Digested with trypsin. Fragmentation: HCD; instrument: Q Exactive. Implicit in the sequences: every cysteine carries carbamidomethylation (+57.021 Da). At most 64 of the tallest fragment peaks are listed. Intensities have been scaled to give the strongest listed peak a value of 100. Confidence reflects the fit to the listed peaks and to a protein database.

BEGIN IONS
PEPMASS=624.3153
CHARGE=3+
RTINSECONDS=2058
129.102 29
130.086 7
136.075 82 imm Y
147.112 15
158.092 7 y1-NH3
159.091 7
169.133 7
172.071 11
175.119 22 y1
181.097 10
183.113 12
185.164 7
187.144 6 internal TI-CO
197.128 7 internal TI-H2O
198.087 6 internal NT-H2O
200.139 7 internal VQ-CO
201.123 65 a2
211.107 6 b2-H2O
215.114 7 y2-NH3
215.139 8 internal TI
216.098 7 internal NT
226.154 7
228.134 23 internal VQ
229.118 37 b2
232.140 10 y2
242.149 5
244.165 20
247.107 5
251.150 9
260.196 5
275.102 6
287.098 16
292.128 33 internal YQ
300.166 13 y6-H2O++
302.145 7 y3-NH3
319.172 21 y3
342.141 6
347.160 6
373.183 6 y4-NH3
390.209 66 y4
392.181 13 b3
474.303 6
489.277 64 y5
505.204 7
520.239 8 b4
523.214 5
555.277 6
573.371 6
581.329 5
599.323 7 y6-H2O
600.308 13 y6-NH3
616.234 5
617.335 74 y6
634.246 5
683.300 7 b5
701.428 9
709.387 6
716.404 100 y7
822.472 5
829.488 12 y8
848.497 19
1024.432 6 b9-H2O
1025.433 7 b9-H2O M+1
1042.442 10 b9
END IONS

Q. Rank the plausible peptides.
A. DLYQYGSNTIVQVASGR
Estimated confidence: very high

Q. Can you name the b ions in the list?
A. b2, b3, b4, b5 and b9.

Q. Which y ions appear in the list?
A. y1, y2, y3, y4, y5, y6, y7 and y8.